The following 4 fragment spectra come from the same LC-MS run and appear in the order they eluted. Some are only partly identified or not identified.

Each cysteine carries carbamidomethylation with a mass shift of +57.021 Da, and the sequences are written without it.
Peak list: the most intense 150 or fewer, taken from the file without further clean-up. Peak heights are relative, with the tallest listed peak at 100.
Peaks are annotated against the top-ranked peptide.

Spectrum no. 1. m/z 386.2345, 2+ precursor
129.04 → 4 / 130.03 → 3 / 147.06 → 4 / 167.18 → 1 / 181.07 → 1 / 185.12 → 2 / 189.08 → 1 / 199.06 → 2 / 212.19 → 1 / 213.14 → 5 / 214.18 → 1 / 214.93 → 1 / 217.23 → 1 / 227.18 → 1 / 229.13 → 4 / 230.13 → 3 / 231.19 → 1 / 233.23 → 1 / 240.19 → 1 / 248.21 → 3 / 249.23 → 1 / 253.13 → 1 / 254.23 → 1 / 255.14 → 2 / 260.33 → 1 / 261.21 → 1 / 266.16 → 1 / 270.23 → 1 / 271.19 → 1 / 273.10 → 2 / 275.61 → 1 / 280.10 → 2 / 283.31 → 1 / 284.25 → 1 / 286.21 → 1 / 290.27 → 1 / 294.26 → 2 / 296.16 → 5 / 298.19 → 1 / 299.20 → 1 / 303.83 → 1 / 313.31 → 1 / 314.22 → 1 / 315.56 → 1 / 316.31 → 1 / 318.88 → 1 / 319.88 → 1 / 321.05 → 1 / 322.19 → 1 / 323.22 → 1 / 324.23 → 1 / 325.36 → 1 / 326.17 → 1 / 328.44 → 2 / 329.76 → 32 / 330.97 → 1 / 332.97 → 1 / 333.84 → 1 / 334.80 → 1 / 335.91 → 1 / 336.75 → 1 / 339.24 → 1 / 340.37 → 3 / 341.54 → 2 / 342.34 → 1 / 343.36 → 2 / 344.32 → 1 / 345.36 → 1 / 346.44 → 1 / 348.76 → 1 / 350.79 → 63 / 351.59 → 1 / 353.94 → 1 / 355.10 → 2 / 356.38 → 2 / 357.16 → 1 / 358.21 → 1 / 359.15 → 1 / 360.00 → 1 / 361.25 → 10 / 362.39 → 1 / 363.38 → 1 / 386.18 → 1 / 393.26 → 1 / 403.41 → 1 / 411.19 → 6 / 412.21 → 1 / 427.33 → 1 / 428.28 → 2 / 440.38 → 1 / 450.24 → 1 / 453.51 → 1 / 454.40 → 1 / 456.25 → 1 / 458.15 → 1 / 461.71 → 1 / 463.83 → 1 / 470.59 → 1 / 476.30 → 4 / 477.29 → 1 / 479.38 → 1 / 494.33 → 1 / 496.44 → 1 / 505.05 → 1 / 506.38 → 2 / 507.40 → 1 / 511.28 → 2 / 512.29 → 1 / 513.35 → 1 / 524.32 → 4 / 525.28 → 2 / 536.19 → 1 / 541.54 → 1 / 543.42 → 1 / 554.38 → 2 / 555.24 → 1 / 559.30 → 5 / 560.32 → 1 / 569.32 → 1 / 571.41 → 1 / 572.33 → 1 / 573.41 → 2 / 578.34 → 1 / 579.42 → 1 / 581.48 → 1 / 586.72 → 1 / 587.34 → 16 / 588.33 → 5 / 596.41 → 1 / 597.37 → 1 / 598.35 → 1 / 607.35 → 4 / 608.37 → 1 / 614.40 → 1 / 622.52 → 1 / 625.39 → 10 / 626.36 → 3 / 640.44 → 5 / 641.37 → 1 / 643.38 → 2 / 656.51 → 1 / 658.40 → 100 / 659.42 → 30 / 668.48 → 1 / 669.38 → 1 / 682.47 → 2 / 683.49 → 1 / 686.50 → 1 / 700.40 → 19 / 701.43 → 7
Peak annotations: 147.06 is y1, 248.21 is y2, 361.25 is y3, 587.34 is y5, 700.40 is y6, 350.79 is y6 2+, 411.19 is b4, 524.32 is b5, 625.39 is b6, 129.04 is y1-H2O, 607.35 is b6-H2O, 362.39 is y3 isotope, 412.21 is b4 isotope, 525.28 is b5 isotope, 588.33 is y5 isotope, 608.37 is b6-H2O isotope, 626.36 is b6 isotope, 701.43 is y6 isotope
Top candidate: ALPELTK, very weak, 35% / AIPELTK, very weak, 35%
Mass alone cannot separate the I and L versions.

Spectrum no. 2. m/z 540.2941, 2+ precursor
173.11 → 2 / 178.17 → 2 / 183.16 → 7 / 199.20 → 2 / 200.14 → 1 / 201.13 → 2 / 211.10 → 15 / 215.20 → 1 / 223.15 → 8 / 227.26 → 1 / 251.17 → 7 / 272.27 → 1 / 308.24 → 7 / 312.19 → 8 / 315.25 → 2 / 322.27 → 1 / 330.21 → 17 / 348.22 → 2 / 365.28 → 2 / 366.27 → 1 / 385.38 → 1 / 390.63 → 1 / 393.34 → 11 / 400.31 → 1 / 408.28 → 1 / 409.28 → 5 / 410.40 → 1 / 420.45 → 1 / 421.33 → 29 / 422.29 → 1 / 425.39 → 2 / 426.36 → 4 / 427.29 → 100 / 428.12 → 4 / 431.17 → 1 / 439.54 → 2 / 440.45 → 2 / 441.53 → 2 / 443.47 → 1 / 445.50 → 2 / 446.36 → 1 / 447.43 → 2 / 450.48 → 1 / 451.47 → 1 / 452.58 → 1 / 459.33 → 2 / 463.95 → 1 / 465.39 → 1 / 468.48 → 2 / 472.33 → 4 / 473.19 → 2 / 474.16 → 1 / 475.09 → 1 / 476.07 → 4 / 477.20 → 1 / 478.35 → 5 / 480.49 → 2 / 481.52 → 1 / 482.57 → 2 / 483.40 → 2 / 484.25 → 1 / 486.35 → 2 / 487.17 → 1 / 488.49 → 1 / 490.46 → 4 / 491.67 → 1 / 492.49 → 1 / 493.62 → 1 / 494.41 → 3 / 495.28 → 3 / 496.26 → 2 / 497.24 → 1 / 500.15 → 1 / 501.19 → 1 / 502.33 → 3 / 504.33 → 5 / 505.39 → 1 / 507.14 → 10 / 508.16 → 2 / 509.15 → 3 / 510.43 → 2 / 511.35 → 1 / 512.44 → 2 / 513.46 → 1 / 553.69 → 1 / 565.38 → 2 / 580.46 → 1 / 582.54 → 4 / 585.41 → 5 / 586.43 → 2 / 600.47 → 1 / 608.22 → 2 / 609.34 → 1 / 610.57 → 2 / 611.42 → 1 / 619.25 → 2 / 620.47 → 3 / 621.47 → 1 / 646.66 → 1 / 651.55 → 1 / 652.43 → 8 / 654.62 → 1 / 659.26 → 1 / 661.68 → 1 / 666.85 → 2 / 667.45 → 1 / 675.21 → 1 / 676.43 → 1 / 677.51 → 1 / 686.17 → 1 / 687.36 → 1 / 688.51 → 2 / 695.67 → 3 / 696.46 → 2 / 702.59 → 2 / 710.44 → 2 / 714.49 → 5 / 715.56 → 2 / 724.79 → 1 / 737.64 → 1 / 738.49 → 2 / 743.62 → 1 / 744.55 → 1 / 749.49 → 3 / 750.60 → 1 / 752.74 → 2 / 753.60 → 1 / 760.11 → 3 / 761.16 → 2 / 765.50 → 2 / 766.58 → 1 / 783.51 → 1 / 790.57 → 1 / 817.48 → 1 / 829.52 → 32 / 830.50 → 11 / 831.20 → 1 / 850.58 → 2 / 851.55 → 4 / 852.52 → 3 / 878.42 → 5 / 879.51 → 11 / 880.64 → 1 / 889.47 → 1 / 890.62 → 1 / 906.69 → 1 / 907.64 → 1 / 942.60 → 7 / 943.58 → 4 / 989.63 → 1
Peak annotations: 472.33 is y4, 585.41 is y5, 714.49 is y6, 829.52 is y7, 942.60 is y8, 251.17 is b2, 495.28 is b4, 348.22 is b3-H2O, 223.15 is a2, 586.43 is y5 isotope, 715.56 is y6 isotope, 830.50 is y7 isotope, 943.58 is y8 isotope
Top candidate: HIDELSLPR, moderate, 65%

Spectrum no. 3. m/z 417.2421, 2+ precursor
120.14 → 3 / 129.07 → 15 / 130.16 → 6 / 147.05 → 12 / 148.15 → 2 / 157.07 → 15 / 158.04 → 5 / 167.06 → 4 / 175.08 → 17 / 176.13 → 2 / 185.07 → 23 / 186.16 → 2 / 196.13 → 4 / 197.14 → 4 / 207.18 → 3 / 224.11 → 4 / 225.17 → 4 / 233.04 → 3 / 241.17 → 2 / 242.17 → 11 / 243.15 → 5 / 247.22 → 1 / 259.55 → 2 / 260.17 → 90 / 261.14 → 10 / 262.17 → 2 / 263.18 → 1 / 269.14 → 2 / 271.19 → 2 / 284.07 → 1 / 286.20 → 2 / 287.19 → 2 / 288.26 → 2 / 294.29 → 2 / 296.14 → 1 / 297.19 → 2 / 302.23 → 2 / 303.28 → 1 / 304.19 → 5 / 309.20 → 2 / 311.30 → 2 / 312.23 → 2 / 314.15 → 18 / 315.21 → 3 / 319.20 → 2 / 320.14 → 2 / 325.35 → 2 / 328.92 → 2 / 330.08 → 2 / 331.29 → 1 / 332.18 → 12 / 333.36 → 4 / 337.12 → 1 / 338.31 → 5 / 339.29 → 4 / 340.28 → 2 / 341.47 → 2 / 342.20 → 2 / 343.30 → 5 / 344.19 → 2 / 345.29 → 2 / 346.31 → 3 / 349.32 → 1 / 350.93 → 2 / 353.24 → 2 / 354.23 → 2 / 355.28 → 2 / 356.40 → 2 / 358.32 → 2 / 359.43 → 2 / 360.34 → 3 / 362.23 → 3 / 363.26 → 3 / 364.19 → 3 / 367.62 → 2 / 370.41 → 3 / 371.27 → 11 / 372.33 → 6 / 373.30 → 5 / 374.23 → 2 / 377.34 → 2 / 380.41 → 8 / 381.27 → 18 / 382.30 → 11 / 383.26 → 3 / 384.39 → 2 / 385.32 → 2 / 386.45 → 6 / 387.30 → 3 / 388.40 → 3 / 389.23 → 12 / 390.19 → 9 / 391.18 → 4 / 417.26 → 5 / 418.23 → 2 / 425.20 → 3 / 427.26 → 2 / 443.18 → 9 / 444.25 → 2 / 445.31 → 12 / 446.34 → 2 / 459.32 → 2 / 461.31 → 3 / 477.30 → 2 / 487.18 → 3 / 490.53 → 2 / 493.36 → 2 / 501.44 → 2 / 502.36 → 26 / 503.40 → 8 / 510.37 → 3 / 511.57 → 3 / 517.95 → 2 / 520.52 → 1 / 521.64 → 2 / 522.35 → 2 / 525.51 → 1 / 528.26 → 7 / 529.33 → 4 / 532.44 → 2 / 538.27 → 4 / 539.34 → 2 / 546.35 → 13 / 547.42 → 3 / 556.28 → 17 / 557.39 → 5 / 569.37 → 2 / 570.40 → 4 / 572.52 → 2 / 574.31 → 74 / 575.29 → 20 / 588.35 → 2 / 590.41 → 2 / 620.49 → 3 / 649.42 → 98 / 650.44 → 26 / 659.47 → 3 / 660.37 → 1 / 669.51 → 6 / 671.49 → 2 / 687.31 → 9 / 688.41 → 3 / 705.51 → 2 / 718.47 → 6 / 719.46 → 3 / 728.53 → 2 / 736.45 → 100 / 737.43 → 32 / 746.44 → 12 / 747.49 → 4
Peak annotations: 147.05 is y1, 260.17 is y2, 389.23 is y3, 502.36 is y4, 649.42 is y5, 736.45 is y6, 185.07 is b2, 332.18 is b3, 445.31 is b4, 574.31 is b5, 687.31 is b6, 129.07 is y1-H2O, 242.17 is y2-H2O, 371.27 is y3-H2O, 718.47 is y6-H2O, 167.06 is b2-H2O, 314.15 is b3-H2O, 556.28 is b5-H2O, 157.07 is a2, 304.19 is a3, 546.35 is a5, 120.14 is F immonium, 446.34 is b4 isotope, 503.40 is y4 isotope, 557.39 is b5-H2O isotope, 575.29 is b5 isotope, 650.44 is y5 isotope, 688.41 is b6 isotope, 737.43 is y6 isotope
Top candidate: PSFIEIK, strong, 90%

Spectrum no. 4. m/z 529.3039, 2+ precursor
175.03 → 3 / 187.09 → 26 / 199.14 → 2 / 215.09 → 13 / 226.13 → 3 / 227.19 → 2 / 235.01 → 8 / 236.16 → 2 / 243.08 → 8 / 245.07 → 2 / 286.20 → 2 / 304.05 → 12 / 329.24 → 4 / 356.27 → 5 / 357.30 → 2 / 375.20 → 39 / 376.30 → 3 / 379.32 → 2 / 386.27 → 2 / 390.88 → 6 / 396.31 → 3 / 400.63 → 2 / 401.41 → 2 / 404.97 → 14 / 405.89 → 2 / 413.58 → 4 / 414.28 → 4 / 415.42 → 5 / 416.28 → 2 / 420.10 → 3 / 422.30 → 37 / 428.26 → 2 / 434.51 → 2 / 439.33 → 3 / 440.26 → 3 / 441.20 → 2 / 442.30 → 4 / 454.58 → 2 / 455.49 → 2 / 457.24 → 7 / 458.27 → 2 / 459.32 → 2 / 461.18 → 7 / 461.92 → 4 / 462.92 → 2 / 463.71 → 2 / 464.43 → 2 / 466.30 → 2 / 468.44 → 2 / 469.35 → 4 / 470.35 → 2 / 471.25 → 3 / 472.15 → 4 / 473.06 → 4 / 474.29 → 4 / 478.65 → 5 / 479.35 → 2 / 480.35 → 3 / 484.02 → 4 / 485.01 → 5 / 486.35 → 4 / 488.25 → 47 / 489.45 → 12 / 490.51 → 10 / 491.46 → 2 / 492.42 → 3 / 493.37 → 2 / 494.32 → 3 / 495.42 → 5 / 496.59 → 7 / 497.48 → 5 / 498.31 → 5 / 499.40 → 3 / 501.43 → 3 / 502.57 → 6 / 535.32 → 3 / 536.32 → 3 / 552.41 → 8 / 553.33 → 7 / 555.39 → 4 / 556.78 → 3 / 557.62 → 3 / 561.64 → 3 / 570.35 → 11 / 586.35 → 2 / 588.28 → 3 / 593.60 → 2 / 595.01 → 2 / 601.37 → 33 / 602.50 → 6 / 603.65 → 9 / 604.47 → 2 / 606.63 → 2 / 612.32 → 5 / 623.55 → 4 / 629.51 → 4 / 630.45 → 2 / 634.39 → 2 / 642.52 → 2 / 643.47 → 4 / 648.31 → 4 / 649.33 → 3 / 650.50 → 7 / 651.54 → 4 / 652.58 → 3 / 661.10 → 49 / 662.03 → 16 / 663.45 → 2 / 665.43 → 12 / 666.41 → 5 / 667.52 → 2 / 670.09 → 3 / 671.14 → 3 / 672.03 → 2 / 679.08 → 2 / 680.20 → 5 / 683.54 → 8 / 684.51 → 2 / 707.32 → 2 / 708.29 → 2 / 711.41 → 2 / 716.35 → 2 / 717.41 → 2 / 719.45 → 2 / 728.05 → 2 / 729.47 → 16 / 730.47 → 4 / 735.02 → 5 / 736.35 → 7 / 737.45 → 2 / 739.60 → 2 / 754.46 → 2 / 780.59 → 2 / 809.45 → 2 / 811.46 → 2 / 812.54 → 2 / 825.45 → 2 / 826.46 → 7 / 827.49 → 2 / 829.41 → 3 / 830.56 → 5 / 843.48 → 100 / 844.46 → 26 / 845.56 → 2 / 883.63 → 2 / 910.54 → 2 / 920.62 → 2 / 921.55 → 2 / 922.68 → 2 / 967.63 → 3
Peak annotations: 175.03 is y1, 375.20 is y3, 843.48 is y7, 422.30 is y7 2+, 215.09 is b2, 555.39 is b5, 683.54 is b6, 883.63 is b8, 243.08 is y4-H2O 2+, 665.43 is b6-H2O, 187.09 is a2, 376.30 is y3 isotope, 684.51 is b6 isotope, 844.46 is y7 isotope
Top candidate: LTIQVQEAR, strong, 90%

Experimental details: Protease: trypsin. Note that the data were acquired on LTQ Orbitrap Velos with CID fragmentation. Expect fragment mass errors of up to 0.5 m/z.